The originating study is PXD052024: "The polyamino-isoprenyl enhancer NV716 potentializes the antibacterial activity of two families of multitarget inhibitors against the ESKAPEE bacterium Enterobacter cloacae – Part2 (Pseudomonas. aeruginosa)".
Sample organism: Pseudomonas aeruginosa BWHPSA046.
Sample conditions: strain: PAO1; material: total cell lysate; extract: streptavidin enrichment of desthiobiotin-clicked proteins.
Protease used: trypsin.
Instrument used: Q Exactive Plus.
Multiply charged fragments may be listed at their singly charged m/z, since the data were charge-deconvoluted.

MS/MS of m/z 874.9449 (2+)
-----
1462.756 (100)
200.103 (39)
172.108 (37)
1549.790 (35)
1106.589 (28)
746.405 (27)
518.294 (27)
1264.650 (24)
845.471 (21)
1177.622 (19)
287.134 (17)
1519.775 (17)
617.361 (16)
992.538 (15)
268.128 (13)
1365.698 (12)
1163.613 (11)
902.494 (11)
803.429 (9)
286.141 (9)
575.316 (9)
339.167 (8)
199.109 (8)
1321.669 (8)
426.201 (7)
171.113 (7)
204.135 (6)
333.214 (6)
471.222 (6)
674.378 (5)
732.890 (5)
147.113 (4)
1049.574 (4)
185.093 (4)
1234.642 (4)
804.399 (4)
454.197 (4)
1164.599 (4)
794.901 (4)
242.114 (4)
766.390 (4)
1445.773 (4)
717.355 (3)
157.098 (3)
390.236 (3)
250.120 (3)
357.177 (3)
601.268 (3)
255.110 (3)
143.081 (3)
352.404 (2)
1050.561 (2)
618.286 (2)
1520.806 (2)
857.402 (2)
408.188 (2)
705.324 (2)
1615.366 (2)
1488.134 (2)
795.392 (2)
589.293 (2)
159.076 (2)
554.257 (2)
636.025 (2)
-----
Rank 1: (+57.02)-AASPTSANFVEVGQSVK (fair, 70%); alternatively another sequence or form (speculative, 30%)
Observed mass: 1747.875 Da
Fragment matches: 147.113 is y1 | 333.214 is y3 | 518.294 is y5 | 617.361 is y6 | 746.405 is y7 | 845.471 is y8 | 992.538 is y9 | 1106.589 is y10 | 1177.622 is y11 | 1264.650 is y12 | 1365.698 is y13 | 1462.756 is y14 | 1549.790 is y15 | 200.103 is b2 | 287.134 is b3 | 766.390 is y15-H2O²⁺ | 554.257 is b6-H2O | 172.108 is a2 | 157.098 is internal-VG | 159.076 is internal-AS | 171.113 is internal-PT-CO | 185.093 is internal-SP | 199.109 is internal-PT | 268.128 is internal-SPT-H2O | 286.141 is internal-SPT | 357.177 is internal-ASPT | 471.222 is internal-PTSAN | 618.286 is internal-PTSANF